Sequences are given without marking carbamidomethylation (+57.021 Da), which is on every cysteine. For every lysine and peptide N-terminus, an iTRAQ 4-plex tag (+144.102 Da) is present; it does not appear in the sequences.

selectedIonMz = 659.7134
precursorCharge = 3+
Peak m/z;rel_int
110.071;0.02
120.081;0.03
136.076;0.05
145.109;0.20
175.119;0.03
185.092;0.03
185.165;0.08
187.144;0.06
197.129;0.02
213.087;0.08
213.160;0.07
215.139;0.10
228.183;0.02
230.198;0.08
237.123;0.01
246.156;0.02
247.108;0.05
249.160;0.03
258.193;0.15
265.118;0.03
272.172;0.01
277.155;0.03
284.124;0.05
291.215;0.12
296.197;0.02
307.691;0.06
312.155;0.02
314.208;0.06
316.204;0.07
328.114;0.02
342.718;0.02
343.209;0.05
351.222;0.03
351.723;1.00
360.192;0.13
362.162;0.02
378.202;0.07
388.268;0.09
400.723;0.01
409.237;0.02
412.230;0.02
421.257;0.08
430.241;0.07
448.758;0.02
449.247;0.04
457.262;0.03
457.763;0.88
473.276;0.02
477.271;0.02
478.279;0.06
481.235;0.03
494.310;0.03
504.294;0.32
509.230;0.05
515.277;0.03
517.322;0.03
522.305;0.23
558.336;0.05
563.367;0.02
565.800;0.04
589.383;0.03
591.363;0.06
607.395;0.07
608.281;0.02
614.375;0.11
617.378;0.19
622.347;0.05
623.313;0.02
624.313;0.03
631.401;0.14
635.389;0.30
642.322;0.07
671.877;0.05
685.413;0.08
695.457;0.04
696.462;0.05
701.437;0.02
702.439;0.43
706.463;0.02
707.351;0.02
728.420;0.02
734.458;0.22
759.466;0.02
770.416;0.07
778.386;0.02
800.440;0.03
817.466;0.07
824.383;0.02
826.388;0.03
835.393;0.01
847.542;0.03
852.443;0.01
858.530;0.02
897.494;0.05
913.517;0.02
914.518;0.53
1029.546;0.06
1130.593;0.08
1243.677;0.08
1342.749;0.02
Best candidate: LYTLVLTDPDAPSRK (prob. 99%)
Chemical formula: C84[13C]6H149N21[15N]2O26
Precursor mass error: -0.1 ppm
Intensity explained: 85%
Bond coverage: 12 of 14
Source protein: Phosphatidylethanolamine-binding protein 1 (Pebp1, P70296)
Residues: 63-77
Protein's organism: Mus musculus
Neutral mass: 1976.118 Da
Stretches of unproven order: P12-R14
Assignments: 291.22 y1+ +K, 631.40 y4+ +PSR, 316.20 y4++, 702.44 y5+ +A, 351.72 y5++, 817.47 y6+ +D, 409.24 y6++, 914.52 y7+ +P, 457.76 y7++, 1029.55 y8+ +D, 515.28 y8++, 1130.59 y9+ +T, 565.80 y9++, 1243.68 y10+ +L, 622.35 y10++, 1342.75 y11+ +V, 671.88 y11++, 728.42 y12++ +L, 258.19 b1+ +L, 421.26 b2+ +Y, 522.31 b3+ +T, 635.39 b4+ +L, 734.46 b5+ +V, 847.54 b6+ +L, 517.32 y3-NH3+, 614.38 y4-NH3+, 307.69 y4-NH3++, 685.41 y5-NH3+, 342.72 y5-H2O++, 343.21 y5-NH3++, 800.44 y6-NH3+, 400.72 y6-NH3++, 897.49 y7-NH3+, 448.76 y7-H2O++, 449.25 y7-NH3++, 504.29 b3-H2O+, 617.38 b4-H2O+, 230.20 a1+, 494.31 a3+, 607.40 a4+, 706.46 a5+, 185.09 int PS, 185.17 int LV-CO, 187.14 int TL-CO, 197.13 int TL-H2O, 213.09 int DP, 213.16 int LV, 215.14 int TL, 237.12 int YT-CO, 247.11 int YT-H2O, 265.12 int YT, 284.12 int PDA, 296.20 int TLV-H2O, 314.21 int TLV, 328.11 int DPD, 360.19 int YTL-H2O, 378.20 int YTL, 412.23 int APSR, 477.27 int YTLV, 624.31 int PDAPSR, 136.08 immonium Y, 145.11 whole tag

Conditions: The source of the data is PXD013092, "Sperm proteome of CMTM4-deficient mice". The sample comes from Mus musculus. The sample: material: sperm; itraq mix: Cmtm4 knockout and wild type. The protease used was trypsin. Measurements were performed with Q Exactive as the instrument.